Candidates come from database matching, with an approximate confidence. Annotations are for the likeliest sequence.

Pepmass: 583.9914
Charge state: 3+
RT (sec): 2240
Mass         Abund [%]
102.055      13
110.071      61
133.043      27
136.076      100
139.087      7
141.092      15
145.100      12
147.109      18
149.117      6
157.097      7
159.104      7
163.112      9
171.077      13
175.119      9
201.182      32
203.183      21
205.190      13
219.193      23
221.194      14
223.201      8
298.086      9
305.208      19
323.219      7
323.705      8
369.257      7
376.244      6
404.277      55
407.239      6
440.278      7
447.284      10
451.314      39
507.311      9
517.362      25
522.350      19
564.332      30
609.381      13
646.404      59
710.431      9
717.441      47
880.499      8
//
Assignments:
- 451.314: y1 +K(+304.21)
- 522.350: y2 +A
- 609.381: y3 +S
- 710.431: y4 +T
- 404.277: b1 +(+304.21)-V
- 517.362: b2 +I
- 646.404: b3 +E
- 717.441: b4 +A
- 880.499: b5 +Y
- 102.055: immonium E
- 133.043: immonium C(cam)
- 136.076: immonium Y
- 305.208: tag ion
Putative peptide: (+304.21)-VIEAYC(+57.02)TSAK(+304.21)
Estimated probability: 99%
Mods: an iTRAQ 8-plex tag on the N-terminus, carbamidomethylation on C6 and an iTRAQ 8-plex tag on K10; Chemical formula: C63[13C]14H128N18[15N]2O23S; Explained intensity: 54%; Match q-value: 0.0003; Protein match: Rho guanine nucleotide exchange factor 7 (ARHGEF7, A0A452G740); Protein positions: 531-540; Species: Capra hircus; Stretches of unproven order: none

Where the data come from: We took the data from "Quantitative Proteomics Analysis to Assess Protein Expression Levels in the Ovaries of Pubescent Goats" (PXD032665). This one is from Capra hircus. Recorded for this sample: strain: Anhui white goat; material: ovary; itraq mix: prepubertal and pubertal ovaries. For digestion, trypsin was used. Data were collected on Q Exactive HF.